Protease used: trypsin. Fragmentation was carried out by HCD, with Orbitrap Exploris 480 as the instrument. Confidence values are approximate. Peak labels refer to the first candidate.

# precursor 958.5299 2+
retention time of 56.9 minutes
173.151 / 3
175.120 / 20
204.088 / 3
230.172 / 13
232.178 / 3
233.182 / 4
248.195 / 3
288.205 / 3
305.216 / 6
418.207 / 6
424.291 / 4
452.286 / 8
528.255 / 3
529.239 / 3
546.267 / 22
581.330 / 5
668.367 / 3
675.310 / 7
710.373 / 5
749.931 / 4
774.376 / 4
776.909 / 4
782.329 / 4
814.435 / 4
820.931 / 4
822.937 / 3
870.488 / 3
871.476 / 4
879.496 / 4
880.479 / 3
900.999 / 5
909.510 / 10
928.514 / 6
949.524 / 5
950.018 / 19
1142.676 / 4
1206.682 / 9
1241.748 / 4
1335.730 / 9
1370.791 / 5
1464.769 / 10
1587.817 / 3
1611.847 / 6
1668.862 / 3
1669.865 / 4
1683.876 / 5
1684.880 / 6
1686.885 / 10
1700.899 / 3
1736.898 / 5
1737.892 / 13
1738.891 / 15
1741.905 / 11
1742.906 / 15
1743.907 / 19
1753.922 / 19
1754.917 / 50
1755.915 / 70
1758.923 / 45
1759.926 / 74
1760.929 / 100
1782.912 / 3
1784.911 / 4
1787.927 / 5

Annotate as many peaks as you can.
175.12 is y1+, 418.21 is y4+, 546.27 is y5+, 675.31 is y6+, 774.38 is y7+, 1206.68 is y8+, 1335.73 is y9+, 668.37 is y9++, 1464.77 is y10+, 452.29 is b1+, 581.33 is b2+, 710.37 is b3+, 1142.68 is b4+, 1241.75 is b5+, 1370.79 is b6+, 749.93 is b7++, 871.48 is b10++, 528.26 is y5-H2O+, 529.24 is y5-NH3+, 424.29 is a1+, 949.52 is precursor-H2O++, 950.02 is precursor-NH3++, 305.22 is cleaved tag

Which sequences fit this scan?
* (+304.21)-FEEK(+304.21)VEQGGER - 0.99